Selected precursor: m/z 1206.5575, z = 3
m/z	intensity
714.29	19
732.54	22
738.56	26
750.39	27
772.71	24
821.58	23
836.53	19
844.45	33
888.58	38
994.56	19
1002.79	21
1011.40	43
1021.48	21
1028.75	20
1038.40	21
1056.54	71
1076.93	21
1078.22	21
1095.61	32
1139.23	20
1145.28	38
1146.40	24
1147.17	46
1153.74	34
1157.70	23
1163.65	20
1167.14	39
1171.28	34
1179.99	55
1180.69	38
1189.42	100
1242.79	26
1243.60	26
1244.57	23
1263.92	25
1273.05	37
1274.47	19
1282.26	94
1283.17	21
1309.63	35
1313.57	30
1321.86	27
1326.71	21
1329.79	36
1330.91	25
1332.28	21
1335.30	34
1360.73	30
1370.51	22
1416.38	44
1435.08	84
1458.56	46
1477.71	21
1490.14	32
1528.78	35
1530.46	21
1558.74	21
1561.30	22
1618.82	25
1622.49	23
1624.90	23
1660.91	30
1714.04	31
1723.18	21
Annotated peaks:
ion	m/z
y7	750.39
y13	1370.51
y15 +TS	1558.74
y23²⁺	1167.14
b11	1056.54
b17	1528.78
b25²⁺	1189.42
b27²⁺ +FT	1313.57
b30²⁺ +SGV	1435.08
b34²⁺	1622.49
b22-H2O²⁺	1021.48
b25-H2O²⁺	1179.99
Suggested sequence: IGVIDASDADVGGDGSVDDSLTTSEFTSGVSSSNSIR [55%]
Measured neutral mass: 3616.651 Da

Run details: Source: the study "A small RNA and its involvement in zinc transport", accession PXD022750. Sample from Haloferax volcanii. Cells lysed by sonication; cytosolic and membrane fractions separated by ultracentrifugation; 20 µg protein by 1D SDS-PAGE, 10 gel slices, in-gel trypsin digestion; C18 nano-LC (EASY-nLC II), 86 min gradient, LTQ Orbitrap Velos Pro, label-free. Sample conditions: strain: H66; genotype: wild type; material: cells; extract: cytosolic fraction; medium: Hv-Ca medium with uracil; time: exponential phase (OD650 0.6-0.74). The proteins were cleaved with trypsin. The instrument in this experiment was LTQ Orbitrap Velos; ions were fragmented by CID. Fragment tolerance: 0.5 m/z.